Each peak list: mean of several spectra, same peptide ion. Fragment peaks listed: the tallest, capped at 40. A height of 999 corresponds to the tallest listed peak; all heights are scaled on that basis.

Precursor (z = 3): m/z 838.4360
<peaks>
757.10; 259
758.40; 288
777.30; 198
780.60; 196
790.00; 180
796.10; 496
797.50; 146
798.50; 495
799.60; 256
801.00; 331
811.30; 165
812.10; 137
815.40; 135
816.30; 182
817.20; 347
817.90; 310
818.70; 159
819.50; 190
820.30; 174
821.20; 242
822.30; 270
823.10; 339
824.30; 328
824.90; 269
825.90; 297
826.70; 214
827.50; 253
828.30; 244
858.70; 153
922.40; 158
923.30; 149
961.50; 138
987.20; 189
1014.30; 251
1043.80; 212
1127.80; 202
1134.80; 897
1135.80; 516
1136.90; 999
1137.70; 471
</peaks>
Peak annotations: {"798.50": "y7", "961.50": "y8", "780.60": "y13(2+)", "987.20": "y16(2+)", "1043.80": "y17(2+)", "1136.90": "y19(2+)", "801.00": "y20(3+)", "858.70": "b14(2+)", "1134.80": "b19(2+)", "799.60": "y7 13C"}
Proposed peptide: IKGEIEFHNVTFHYPSRPDVK (0.90)
Modified residues: none; Bond coverage: 8 of 20

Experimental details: The sample was prepared from Rattus norvegicus. The spectra were recorded with CID fragmentation. Expect fragment mass errors of up to 0.5 m/z.